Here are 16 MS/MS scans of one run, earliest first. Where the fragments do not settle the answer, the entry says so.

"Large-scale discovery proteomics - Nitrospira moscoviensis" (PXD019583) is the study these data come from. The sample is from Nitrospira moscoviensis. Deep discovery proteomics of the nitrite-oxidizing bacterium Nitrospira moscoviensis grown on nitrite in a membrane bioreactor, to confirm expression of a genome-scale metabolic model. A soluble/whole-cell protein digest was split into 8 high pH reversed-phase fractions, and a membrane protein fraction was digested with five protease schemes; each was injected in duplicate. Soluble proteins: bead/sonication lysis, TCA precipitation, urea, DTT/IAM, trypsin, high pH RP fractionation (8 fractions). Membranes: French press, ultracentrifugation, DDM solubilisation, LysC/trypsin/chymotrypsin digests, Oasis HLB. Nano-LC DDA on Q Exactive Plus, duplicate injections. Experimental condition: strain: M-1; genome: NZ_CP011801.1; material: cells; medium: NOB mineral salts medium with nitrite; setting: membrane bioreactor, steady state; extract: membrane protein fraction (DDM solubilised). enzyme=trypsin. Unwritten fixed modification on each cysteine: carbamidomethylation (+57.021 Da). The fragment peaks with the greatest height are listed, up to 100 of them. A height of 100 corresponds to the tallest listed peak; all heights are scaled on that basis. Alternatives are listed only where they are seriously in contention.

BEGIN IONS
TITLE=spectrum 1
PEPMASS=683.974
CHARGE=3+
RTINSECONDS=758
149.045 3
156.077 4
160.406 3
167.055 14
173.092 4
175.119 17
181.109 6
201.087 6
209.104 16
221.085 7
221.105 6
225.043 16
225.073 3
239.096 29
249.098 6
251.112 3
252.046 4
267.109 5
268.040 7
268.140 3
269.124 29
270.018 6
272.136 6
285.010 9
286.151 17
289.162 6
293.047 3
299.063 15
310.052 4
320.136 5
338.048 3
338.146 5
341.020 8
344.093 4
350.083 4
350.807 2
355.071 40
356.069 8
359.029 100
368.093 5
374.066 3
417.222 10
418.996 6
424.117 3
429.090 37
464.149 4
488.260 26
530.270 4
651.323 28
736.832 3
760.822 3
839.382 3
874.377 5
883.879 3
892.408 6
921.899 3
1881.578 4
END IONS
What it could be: unknown

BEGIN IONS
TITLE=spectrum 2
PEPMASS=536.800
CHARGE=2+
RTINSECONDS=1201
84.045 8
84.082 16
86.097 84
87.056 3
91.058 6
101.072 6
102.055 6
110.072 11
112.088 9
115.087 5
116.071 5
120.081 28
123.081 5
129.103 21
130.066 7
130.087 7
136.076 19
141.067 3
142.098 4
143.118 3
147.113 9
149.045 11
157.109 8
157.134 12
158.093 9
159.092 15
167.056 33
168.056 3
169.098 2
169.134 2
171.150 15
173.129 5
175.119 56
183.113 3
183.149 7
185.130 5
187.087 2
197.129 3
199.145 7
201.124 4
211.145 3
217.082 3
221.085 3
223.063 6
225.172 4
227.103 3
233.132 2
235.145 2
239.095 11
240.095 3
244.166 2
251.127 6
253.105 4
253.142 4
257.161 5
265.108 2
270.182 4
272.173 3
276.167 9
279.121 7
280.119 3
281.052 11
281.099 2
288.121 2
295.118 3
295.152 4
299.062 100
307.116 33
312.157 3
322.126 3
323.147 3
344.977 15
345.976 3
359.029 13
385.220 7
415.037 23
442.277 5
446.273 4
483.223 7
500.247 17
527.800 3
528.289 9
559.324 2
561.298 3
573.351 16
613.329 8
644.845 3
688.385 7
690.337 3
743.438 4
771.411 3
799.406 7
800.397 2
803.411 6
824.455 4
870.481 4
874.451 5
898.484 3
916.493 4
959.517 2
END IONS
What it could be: not identified

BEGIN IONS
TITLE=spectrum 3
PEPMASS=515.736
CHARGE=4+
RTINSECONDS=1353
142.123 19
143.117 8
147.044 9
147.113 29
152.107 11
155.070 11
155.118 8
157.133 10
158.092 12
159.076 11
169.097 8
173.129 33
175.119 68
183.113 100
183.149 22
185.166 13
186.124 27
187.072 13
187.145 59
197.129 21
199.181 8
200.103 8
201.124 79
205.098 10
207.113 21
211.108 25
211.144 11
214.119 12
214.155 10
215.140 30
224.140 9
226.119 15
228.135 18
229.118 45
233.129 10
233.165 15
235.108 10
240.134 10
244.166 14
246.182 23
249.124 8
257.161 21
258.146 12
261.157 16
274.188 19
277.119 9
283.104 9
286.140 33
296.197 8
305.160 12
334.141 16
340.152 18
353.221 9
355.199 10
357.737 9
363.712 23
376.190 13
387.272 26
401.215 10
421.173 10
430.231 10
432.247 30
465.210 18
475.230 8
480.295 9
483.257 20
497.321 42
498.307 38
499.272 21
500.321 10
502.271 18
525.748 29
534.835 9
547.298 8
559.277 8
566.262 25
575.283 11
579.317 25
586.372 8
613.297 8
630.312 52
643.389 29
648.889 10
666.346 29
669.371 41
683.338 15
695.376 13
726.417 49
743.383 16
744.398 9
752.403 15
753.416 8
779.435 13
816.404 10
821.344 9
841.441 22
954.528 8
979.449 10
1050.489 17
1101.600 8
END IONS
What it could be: unassigned

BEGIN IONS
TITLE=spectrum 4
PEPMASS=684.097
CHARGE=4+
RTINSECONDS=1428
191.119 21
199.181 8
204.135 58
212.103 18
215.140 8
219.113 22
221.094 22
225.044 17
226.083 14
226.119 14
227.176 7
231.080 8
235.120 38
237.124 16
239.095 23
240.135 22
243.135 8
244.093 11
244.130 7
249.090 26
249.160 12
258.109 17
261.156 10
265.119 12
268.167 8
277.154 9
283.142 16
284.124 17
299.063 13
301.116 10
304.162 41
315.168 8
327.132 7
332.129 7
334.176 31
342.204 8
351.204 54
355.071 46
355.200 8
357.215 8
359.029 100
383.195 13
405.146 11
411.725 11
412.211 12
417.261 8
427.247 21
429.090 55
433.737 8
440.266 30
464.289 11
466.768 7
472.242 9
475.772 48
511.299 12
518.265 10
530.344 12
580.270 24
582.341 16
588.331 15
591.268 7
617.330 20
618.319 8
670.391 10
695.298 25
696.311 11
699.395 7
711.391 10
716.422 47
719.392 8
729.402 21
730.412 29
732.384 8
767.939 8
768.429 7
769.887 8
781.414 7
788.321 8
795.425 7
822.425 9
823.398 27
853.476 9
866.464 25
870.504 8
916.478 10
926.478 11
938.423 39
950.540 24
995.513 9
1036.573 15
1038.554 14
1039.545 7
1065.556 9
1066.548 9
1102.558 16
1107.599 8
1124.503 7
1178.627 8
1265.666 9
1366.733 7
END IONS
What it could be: not identified

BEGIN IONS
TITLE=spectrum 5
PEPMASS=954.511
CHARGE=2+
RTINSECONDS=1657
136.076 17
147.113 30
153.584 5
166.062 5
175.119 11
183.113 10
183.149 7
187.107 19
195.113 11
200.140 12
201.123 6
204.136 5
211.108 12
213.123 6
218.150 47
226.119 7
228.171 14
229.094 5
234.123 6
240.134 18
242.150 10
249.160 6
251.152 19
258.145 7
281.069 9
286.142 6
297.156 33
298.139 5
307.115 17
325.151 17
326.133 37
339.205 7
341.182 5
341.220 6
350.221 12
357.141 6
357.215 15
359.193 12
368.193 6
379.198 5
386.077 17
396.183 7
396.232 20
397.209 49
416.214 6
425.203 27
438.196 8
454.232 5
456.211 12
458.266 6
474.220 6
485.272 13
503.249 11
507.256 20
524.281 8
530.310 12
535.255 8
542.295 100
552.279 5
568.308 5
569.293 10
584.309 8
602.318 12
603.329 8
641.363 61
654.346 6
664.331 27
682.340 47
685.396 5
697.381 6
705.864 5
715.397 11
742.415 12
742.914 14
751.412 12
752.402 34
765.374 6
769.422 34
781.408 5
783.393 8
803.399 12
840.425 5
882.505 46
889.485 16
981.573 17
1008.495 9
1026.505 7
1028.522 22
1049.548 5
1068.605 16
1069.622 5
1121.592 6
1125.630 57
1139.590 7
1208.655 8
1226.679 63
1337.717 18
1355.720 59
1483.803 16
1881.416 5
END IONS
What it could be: unassigned

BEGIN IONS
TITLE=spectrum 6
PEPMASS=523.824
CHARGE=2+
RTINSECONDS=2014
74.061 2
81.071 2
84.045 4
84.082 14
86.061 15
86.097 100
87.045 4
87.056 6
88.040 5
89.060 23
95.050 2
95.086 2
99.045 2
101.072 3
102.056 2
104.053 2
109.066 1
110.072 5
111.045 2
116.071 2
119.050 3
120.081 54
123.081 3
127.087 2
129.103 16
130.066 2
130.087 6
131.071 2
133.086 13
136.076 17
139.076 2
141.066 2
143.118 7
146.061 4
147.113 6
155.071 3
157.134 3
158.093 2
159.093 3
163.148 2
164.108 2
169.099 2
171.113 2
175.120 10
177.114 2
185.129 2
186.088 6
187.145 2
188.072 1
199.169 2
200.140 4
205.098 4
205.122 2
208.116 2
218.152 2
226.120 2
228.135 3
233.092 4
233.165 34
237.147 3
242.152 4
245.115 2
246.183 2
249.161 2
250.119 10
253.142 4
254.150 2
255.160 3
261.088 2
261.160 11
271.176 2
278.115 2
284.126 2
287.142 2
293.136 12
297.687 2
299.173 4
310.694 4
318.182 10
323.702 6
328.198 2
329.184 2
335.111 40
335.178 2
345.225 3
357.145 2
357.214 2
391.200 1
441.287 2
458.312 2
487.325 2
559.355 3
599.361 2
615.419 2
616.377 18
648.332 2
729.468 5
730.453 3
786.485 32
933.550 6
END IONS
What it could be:
* IIFGGIGKNK, probability 0.35
Peak assignments:
y1 147.11
y2 261.16
y5 559.36
y6 616.38
y9 933.55
b8 786.49
y1-H2O 129.10
y1-NH3 130.09
internal-GGI 228.14
internal-IFG 318.18
immonium K-NH3 84.08
immonium L/I 86.10
immonium N 87.06
immonium F 120.08

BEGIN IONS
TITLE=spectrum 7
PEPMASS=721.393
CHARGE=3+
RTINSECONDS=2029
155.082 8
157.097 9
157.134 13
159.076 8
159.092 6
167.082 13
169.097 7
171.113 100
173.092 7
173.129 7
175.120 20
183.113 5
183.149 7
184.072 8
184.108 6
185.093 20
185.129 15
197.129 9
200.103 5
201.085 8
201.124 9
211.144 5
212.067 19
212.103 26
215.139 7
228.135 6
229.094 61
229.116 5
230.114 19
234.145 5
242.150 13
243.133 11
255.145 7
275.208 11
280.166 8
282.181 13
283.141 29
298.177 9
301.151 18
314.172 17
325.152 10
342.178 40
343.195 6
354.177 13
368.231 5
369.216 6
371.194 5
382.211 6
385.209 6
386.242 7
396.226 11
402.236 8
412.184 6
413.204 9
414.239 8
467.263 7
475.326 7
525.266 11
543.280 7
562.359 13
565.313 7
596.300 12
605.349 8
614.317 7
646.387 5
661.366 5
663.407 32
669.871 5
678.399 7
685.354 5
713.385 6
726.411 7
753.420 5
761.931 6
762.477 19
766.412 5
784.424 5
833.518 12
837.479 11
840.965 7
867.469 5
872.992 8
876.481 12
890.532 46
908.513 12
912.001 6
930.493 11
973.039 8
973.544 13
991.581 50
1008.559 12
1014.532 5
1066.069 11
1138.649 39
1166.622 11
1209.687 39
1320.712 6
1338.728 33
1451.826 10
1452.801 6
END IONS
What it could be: no peptide assigned

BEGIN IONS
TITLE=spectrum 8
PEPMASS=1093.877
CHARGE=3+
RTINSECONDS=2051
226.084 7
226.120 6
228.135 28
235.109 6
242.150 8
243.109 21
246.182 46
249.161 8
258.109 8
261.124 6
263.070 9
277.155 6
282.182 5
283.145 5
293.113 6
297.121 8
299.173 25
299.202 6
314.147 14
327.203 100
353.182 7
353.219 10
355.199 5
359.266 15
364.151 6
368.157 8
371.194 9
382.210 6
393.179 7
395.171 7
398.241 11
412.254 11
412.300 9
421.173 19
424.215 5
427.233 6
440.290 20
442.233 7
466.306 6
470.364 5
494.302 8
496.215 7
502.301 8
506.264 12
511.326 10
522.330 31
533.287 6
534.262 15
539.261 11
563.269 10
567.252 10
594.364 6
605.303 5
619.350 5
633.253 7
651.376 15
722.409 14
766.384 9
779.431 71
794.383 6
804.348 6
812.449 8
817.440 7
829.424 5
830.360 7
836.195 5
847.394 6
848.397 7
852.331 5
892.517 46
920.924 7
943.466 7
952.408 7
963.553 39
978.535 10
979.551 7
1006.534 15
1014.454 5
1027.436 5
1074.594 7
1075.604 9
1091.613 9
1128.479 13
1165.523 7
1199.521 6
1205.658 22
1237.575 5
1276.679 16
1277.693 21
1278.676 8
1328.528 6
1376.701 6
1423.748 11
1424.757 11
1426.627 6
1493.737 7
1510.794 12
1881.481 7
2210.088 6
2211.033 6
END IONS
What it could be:
* LVNLATAEGHPSSVMDM[+15.9949]SFANQALGAEYIVK, probability 0.55
* LVNLATAEGHPSSVM[+15.9949]DMSFANQALGAEYIVK, probability 0.40
Peak assignments, taking the likeliest candidate:
y2 246.18
y3 359.27
y4 522.33
y5 651.38
y6 722.41
y7 779.43
y8 892.52
y9 963.55
y10 1091.61
y11 1205.66
y13 1423.75
y14 1510.79
y15++ 829.42
b3 327.20
b4 440.29
b5 511.33
b8 812.45
b10 1006.53
y10-NH3 1074.59
y21-CH4SO 2210.09
b5-NH3 494.30
b6-H2O 594.36
a10 978.54
internal-NL 228.14
internal-SF 235.11
internal-ALG 242.15
internal-NQ 243.11
internal-YI-CO 249.16
internal-AEG 258.11
internal-DM[+15.9949] 263.07
internal-YI 277.16
internal-EY 293.11
internal-NLA 299.17
internal-ANQ 314.15
internal-AEY 364.15
internal-PSSV 371.19
internal-AEGH 395.17
internal-VNLA 398.24
internal-GAEY 421.17
internal-NQAL 427.23
y10-NH3 isotope 1075.60
y13 isotope 1424.76

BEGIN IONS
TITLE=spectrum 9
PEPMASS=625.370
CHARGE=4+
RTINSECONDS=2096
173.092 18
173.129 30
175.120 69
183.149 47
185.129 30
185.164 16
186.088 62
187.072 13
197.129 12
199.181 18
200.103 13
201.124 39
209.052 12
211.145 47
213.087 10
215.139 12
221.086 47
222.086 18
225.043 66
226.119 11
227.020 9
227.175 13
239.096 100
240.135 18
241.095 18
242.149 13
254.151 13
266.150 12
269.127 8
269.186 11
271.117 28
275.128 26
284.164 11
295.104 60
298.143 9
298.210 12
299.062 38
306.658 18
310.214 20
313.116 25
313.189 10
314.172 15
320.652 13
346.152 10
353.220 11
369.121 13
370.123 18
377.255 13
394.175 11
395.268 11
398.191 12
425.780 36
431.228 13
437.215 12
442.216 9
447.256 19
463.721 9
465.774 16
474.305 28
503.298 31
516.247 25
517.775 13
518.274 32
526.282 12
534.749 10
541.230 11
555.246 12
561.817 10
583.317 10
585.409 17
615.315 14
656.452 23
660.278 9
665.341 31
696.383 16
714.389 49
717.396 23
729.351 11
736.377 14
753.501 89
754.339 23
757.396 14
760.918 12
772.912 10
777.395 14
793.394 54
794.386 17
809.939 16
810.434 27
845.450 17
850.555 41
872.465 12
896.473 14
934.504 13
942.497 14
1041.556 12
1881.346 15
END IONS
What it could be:
* GQIDKIAHSTLLGLSNPPAILLAR, probability 0.90
Calculated monoisotopic mass: 2497.4380 Da | Intensity explained: 17%
Peak assignments:
y1 175.12
y5 585.41
y6 656.45
y7 753.50
y7++ 377.26
y8 850.56
y8++ 425.78
b2 186.09
b10++ 526.28

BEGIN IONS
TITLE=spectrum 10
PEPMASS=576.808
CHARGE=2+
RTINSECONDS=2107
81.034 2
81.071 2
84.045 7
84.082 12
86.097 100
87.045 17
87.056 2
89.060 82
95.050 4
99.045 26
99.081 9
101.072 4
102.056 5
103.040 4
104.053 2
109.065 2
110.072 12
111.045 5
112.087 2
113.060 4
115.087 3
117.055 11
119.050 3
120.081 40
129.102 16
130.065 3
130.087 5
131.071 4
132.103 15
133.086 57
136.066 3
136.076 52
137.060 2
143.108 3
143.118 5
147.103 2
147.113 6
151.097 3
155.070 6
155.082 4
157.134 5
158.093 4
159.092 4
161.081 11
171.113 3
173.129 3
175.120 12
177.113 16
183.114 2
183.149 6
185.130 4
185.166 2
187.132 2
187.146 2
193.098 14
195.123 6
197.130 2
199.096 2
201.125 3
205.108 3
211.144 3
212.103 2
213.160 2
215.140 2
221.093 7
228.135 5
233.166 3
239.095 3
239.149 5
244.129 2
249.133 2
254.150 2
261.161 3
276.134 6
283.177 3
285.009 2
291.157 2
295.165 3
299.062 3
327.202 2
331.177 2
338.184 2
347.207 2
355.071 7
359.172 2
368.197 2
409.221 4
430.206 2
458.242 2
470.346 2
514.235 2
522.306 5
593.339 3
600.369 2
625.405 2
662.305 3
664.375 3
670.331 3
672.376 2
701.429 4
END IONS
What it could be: unidentified

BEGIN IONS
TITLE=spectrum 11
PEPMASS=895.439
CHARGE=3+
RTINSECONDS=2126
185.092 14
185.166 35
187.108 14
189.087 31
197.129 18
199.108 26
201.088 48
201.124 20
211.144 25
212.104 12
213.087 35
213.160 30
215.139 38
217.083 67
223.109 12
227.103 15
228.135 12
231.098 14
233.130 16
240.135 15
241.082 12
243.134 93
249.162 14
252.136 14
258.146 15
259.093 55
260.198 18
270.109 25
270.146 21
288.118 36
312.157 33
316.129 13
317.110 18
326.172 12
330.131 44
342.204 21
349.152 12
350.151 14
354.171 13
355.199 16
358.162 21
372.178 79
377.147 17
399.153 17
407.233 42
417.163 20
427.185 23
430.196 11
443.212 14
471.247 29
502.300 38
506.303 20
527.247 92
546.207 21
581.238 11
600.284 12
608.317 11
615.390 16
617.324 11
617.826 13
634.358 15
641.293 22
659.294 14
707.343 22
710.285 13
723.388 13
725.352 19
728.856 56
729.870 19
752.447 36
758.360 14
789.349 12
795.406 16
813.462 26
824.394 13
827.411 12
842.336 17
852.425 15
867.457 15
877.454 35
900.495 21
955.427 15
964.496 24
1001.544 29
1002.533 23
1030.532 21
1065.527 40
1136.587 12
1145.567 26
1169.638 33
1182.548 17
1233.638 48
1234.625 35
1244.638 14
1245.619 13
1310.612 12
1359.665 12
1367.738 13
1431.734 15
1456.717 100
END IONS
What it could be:
* SEAEELVLEEVPDVDYDHIGGLQK, probability 0.99
Calculated monoisotopic mass: 2683.2865 Da | Intensity explained: 38%
Peak assignments:
y5 502.30
y6 615.39
y7 752.45
y8 867.46
y9 1030.53
y10 1145.57
y11 1244.64
y12 1359.67
y13 1456.72
y13++ 728.86
y22++ 1234.63
b2 217.08
b3 288.12
b4 417.16
b5 546.21
b6 659.29
b7 758.36
y2-NH3 258.15
b3-H2O 270.11
b4-H2O 399.15
b6-H2O 641.29
a2 189.09
internal-IGG 228.14
internal-VPD 312.16
internal-EVP 326.17
internal-EAE 330.13
internal-ELV 342.20
internal-EEV 358.16
internal-EEL 372.18
internal-PDVD 427.19
internal-AEEL 443.21
internal-EELV 471.25

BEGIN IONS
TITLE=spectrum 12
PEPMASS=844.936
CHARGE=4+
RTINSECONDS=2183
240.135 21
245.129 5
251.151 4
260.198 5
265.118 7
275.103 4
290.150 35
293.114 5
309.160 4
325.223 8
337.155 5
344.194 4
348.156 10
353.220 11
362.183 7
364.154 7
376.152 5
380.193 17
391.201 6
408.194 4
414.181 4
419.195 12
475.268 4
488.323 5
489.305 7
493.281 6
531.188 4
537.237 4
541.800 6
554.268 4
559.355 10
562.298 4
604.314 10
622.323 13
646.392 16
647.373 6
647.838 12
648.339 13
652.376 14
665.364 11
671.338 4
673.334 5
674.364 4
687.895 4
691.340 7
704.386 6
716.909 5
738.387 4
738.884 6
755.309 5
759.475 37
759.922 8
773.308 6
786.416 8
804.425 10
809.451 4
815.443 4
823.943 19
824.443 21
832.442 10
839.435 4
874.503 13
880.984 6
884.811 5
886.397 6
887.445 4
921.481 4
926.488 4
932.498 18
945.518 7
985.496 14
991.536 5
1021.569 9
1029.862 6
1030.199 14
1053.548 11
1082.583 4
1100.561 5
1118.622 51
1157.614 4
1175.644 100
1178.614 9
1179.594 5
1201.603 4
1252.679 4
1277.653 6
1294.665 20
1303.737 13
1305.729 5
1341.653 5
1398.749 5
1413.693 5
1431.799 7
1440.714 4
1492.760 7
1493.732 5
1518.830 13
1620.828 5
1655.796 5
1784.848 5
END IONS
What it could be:
* AFAEYGSFTTLRESAQVSGAKGPFDLSASLLR, probability 0.99
Calculated monoisotopic mass: 3375.7099 Da | Intensity explained: 48%
Peak assignments:
y4 488.32
y5 559.36
y6 646.39
y7 759.48
y8 874.50
y9 1021.57
y10 1118.62
y11 1175.64
y12 1303.74
y12++ 652.38
y13++ 687.90
y14 1431.80
y15 1518.83
y15++ 759.92
y16++ 809.45
y24++ 1252.68
y27+++ 932.50
y29+++ 1029.86
y30+++ 1053.55
b3 290.15
b4 419.20
a4 391.20
internal-PF 245.13
internal-EY-CO 265.12
internal-EY-H2O 275.10
internal-EY 293.11
internal-SGAK 344.19
internal-FAE 348.16
internal-AEY 364.15
y29+++ isotope 1030.20

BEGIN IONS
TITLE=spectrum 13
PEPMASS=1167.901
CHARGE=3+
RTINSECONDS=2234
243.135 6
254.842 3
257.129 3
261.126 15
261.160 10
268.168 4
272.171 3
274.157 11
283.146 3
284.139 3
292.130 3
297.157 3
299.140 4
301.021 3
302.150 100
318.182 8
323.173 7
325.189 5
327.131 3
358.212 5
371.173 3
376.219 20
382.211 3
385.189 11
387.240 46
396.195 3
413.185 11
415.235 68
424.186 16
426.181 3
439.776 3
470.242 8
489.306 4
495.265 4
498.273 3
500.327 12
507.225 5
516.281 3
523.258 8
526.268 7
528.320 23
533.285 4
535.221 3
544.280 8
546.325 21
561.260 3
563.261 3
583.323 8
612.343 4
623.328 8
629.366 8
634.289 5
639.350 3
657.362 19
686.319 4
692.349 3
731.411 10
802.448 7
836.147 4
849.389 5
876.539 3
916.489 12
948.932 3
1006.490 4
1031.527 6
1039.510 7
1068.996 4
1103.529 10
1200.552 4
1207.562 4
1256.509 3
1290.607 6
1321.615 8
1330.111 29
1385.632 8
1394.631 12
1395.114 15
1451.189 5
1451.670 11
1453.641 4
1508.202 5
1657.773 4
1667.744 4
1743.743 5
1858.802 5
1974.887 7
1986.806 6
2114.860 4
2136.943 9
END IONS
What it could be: no confident match

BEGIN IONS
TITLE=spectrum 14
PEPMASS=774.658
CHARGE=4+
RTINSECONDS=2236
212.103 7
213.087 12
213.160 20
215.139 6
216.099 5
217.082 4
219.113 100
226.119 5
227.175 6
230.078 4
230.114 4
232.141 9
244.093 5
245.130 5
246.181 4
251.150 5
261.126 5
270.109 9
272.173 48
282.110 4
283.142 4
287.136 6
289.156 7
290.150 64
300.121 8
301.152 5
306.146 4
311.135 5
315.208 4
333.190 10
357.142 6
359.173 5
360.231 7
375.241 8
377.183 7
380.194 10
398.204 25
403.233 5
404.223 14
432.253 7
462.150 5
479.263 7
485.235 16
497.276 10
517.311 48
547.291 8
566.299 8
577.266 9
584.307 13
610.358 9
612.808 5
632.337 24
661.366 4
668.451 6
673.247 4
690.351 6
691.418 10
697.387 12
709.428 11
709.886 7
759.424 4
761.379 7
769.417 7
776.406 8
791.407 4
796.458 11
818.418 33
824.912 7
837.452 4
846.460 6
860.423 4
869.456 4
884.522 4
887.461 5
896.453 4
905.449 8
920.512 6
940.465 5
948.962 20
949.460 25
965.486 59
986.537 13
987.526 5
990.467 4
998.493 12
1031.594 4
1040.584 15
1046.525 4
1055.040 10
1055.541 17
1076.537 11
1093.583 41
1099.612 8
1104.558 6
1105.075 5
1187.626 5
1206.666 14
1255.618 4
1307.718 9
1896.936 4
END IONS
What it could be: no confident match

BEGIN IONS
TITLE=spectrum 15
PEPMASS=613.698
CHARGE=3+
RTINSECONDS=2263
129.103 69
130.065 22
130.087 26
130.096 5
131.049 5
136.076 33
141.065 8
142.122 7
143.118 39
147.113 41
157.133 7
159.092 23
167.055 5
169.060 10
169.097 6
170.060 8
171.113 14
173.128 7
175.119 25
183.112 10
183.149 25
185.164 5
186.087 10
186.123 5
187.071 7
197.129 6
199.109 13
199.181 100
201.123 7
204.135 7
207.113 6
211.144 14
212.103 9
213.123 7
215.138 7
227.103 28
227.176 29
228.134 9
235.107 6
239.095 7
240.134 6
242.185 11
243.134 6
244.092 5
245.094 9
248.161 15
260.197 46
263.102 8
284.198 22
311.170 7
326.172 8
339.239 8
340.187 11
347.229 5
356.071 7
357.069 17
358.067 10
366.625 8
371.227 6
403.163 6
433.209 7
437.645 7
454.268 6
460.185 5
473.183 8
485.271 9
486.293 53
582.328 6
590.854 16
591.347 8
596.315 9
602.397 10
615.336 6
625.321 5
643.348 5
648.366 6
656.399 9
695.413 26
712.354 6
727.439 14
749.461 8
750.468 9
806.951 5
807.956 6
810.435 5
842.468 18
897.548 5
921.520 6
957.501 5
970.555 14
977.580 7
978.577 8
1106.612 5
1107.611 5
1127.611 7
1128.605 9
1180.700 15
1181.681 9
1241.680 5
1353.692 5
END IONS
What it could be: not identified

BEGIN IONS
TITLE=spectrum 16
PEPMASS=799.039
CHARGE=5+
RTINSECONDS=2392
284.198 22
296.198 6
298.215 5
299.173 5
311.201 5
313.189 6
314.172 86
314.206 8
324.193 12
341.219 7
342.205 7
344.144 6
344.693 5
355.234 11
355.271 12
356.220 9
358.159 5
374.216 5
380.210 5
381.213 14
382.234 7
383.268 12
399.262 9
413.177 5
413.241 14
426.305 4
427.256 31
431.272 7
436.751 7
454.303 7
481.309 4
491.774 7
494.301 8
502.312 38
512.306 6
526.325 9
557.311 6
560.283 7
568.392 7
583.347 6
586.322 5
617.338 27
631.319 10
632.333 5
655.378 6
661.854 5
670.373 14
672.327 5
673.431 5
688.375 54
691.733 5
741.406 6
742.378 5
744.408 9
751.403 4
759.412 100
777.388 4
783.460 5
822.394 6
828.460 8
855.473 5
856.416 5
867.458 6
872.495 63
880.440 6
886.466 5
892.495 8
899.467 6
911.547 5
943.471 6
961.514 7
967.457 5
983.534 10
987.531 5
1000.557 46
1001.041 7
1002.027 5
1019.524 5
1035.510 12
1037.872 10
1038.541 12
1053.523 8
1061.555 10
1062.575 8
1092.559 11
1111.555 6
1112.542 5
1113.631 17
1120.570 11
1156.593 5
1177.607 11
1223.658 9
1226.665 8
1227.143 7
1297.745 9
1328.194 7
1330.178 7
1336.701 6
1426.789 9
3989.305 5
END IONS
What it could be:
* ALELVGLLAGSSPKPADEIESMKDLEALLQLAADAQRK, probability 0.90
Calculated monoisotopic mass: 3990.1347 Da | Intensity explained: 63%
Peak assignments:
y3 431.27
y4 502.31
y5 617.34
y6 688.38
y6++ 344.69
y7 759.41
y7++ 380.21
y8 872.50
y8++ 436.75
y9 1000.56
y10 1113.63
y12 1297.75
y13 1426.79
y18++ 1001.04
y24++ 1328.19
y29+++ 1037.87
y30+++ 1061.56
y35+++ 1226.67
b3 314.17
b4 427.26
b5 526.33
b6 583.35
y6-H2O 670.37
y7-H2O 741.41
y7-NH3 742.38
y8-NH3 855.47
y9-NH3 983.53
y9-H2O++ 491.77
b20-NH3++ 987.53
a4 399.26
internal-GLL 284.20
internal-LLA 298.22
internal-SPK 313.19
internal-ELV-H2O 324.19
internal-ELV 342.21
internal-LLQ 355.23
internal-LEL 356.22
internal-DEI 358.16
internal-LVGL 383.27